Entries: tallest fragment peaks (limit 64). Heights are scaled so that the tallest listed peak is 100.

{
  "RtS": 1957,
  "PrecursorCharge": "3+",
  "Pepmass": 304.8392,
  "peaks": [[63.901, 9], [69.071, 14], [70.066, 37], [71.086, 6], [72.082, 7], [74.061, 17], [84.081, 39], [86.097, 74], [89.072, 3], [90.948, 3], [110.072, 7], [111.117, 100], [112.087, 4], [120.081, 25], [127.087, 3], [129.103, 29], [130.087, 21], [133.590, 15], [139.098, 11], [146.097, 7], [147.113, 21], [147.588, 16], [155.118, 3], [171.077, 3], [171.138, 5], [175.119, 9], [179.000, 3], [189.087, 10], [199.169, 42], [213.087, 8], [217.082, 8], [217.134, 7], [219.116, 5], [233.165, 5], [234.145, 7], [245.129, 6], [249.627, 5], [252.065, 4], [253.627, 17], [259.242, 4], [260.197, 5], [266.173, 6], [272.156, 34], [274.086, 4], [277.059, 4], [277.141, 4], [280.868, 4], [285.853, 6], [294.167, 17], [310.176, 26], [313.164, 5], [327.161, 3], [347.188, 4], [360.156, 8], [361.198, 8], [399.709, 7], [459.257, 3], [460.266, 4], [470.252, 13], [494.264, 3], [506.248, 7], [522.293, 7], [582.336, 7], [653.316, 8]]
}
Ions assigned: 147.113 y1 +K, 74.061 y1 2+, 260.197 y2 +I, 522.293 y4 +DF, 310.176 y5 2+ +P, 294.167 b2 +RH, 147.588 b2 2+, 506.248 b4 +PD, 253.627 b4 2+, 653.316 b5 +F, 327.161 b5 2+, 129.103 y1-H2O, 130.087 y1-NH3, 277.141 b2-NH3, 266.173 a2, 360.156 internal-PDF, 70.066 imm(P), 84.081 imm(K-NH3), 86.097 imm(L/I), 110.072 imm(H), 112.087 imm(R-NH3), 120.081 imm(F)
Interpretation: RHPDFIK (very strong, 99%)
Molecular formula: C42H65N13O10
Calculated mass: 911.4977 Da
Error: -2.1 ppm
Intensity explained: 49%
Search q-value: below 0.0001
Neutral mass: 911.496 Da

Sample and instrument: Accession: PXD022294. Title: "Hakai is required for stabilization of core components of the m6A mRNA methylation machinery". The sample originates from Drosophila melanogaster. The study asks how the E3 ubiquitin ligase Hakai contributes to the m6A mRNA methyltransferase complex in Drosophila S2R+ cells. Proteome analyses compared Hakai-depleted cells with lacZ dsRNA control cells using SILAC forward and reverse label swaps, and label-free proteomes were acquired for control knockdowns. Recorded for this sample: strain: S2R+; material: cells; genotype: control knockdown (lacZ dsRNA). Cleavage enzyme: trypsin. Spectra were acquired by HCD fragmentation; the instrument was Q Exactive Plus.